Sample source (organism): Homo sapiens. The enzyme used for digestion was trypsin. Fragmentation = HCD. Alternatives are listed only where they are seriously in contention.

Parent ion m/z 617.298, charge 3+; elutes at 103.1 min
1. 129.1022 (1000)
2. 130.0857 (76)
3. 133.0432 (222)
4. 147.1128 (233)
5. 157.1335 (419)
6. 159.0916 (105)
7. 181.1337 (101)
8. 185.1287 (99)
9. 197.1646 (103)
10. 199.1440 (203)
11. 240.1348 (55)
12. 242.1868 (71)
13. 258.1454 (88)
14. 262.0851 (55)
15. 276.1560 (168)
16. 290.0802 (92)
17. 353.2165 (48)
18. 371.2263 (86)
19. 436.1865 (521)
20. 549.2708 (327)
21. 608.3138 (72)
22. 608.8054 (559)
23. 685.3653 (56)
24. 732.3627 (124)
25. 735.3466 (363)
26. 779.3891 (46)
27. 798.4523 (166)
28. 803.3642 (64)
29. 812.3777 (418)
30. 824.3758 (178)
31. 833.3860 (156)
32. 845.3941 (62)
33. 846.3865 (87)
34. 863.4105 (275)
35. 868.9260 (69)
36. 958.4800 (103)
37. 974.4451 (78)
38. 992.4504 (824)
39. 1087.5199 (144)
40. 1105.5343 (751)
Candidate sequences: {"[Acetyl]-ALC[Carbamidomethyl]TEKLEQWLC[Carbamidomethyl]EK": 0.99}
Theoretical neutral mass: 1848.8750 Da
Backbone bonds with an ion: 11 of 13
Protein match: Alpha-lactalbumin (LALBA, P00709)
Residues: 128-141
Fragment matches:
1. 129.1022 (1000) y1-H2O
2. 130.0857 (76) y1-NH3
3. 133.0432 (222) imm. C(cam)
4. 147.1128 (233) y1
5. 157.1335 (419) ?
6. 159.0916 (105) imm. W
7. 181.1337 (101) ?
8. 185.1287 (99) ?
9. 197.1646 (103) ?
10. 199.1440 (203) a2
11. 240.1348 (55) ?
12. 242.1868 (71) internal KL
13. 258.1454 (88) y2-H2O
14. 262.0851 (55) internal C[Carbamidomethyl]T
15. 276.1560 (168) y2
16. 290.0802 (92) internal C[Carbamidomethyl]E
17. 353.2165 (48) internal EKL-H2O
18. 371.2263 (86) internal EKL
19. 436.1865 (521) y3
20. 549.2708 (327) y4
21. 608.3138 (72) y9-H2O^2
22. 608.8054 (559) y9-NH3^2
23. 685.3653 (56) ?
24. 732.3627 (124) y11^2
25. 735.3466 (363) y5
26. 779.3891 (46) ?
27. 798.4523 (166) ?
28. 803.3642 (64) ?
29. 812.3777 (418) y12^2
30. 824.3758 (178) ?
31. 833.3860 (156) ?
32. 845.3941 (62) y6-H2O
33. 846.3865 (87) y6-NH3
34. 863.4105 (275) y6
35. 868.9260 (69) y13^2
36. 958.4800 (103) ?
37. 974.4451 (78) y7-H2O
38. 992.4504 (824) y7
39. 1087.5199 (144) y8-H2O
40. 1105.5343 (751) y8